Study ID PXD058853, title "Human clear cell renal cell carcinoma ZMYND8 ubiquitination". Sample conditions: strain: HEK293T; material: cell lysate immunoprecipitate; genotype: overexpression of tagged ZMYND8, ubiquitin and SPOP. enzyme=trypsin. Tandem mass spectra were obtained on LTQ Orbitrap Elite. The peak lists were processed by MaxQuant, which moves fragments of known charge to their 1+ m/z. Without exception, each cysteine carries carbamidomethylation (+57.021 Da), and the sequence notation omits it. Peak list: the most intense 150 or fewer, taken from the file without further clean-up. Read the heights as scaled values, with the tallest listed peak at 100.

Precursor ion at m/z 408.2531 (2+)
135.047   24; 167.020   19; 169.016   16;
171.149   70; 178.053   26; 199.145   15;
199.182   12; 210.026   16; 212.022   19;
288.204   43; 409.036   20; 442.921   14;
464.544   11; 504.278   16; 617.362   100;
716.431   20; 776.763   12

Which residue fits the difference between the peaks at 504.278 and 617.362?
The gap comes to 113.084. The residue that fits is leucine or isoleucine (L/I), residue mass 113.084.

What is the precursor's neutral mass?
814.492 Da, calculated as (m/z − 1.00728) × 2.

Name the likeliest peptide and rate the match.
1. VVLTDLR: 0.99

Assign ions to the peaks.
617.362 y5
171.149 a2
288.204 y2
716.431 y6
504.278 y4
199.145 b2

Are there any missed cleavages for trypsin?
Zero missed sites.

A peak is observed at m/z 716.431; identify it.
That peak, m/z 716.431, is y6: the last 6 residues (VLTDLR), charge 1+.

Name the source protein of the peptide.
WD repeat and coiled-coil-containing protein (WDCP, Q9H6R7), residues 34 to 40.

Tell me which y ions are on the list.
y2, y4, y5 and y6.